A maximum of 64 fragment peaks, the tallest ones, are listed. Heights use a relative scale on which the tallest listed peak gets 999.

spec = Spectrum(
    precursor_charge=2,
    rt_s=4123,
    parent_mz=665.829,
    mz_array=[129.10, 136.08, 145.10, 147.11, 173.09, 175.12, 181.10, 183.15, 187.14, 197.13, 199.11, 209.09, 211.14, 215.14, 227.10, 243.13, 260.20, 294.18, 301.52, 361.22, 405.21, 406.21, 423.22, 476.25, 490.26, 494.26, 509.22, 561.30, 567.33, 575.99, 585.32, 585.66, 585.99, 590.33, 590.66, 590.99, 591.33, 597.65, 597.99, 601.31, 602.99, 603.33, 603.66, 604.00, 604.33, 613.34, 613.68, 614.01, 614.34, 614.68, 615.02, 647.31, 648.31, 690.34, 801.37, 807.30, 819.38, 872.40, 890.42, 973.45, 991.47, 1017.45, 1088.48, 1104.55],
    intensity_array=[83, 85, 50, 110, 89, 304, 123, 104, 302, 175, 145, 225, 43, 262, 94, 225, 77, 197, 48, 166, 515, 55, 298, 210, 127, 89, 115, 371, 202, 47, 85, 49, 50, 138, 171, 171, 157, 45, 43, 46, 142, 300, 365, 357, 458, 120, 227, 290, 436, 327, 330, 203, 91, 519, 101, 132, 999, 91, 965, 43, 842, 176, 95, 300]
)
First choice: EPLTAEEAQ[+0.9840]SVR, 0.99
PTMs: deamidation on Q9; Share of listed intensity explained: 48%; Bond coverage: 10 of 11; Source protein: Anamorsin (CIAPIN1, Q5ZJA2); Location: 133-144; Organism: Gallus gallus
Ions assigned:
y1	175.12
y3	361.22
y4	490.26
y5	561.30
y6	690.34
y7	819.38
y8	890.42
y9	991.47
y10	1104.55
y11++	601.31
b2	227.10
y7-H2O	801.37
b2-H2O	209.09
b4-H2O	423.22
b5-H2O	494.26
a2	199.11
int. TA-CO	145.10
int. TA	173.09
int. PL-CO	183.15
int. LT-CO	187.14
int. LT-H2O	197.13
int. PL	211.14
int. LT	215.14

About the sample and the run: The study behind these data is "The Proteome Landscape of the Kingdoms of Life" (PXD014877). Experimental condition: organism: Gallus gallus; fraction: high-pH fraction 7. Protease for the digest: trypsin. Recorded with HCD fragmentation (instrument: Q Exactive).